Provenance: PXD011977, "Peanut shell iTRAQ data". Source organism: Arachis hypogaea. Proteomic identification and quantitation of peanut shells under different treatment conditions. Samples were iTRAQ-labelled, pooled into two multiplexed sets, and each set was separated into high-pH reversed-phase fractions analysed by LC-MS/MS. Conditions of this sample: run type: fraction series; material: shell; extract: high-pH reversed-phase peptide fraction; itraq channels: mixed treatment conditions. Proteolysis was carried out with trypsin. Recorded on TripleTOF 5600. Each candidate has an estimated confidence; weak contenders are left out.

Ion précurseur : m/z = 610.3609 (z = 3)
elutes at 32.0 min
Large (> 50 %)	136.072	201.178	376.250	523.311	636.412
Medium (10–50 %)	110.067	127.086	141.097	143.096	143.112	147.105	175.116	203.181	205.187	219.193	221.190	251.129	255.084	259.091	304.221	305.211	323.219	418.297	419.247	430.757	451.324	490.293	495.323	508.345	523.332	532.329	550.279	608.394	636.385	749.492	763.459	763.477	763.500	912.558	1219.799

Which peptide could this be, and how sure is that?
#1 (itraq8)-AFLLYGPPGTGK(itraq8)	0.99

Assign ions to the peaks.
b1 376.250 | y6^2 430.757 | y1 451.324 | a2 495.323 | y2 508.345 | b2 523.311 | b3 636.412 | b4 749.492 | y5 763.459 | b5 912.558

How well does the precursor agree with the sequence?
theoretical_mz=610.3642; error=-5.4 ppm.